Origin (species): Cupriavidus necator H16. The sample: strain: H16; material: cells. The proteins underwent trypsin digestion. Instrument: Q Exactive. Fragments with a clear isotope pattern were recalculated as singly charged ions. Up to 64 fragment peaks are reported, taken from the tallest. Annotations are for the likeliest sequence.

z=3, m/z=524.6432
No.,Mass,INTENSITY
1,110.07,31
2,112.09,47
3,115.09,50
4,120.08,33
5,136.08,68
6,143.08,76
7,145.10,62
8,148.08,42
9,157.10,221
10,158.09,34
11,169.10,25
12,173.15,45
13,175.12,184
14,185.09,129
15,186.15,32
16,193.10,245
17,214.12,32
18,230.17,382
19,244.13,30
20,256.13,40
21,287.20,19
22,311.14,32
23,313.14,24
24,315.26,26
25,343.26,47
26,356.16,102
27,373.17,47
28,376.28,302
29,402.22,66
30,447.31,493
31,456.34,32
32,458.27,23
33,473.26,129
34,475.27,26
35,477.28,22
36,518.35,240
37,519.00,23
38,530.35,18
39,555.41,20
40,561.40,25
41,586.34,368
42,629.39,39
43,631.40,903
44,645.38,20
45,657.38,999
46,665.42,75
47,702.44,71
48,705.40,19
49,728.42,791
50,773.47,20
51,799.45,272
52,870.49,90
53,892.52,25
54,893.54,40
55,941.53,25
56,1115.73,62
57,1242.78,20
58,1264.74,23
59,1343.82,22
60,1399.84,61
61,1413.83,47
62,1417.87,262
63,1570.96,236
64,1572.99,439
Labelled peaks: {"115.09": "AA-CO internal", "143.08": "AA internal", "157.10": "AP(ox)-CO internal", "185.09": "AP(ox) internal", "214.12": "AAA internal", "230.17": "intact tag", "256.13": "AAP(ox) internal", "287.20": "b1", "376.28": "y1", "402.22": "b2", "447.31": "y2", "458.27": "y8++", "473.26": "b3", "518.35": "y3", "586.34": "b4", "629.39": "a5", "631.40": "y4", "657.38": "b5", "702.44": "y5", "728.42": "b6", "773.47": "y6", "799.45": "b7", "870.49": "b8", "941.53": "b9"}
Proposed sequence: (tmt)-GDALAAAAAP(ox)AAK(tmt)
Conf.: 90%
PTMs: a TMT 6/10/11-plex tag on the N-terminus, oxidation on P10 and a TMT 6/10/11-plex tag on K13
Calculated monoisotopic mass: 1570.9085 Da
Bond coverage: 12 of 12
Observed mass: 1570.908 Da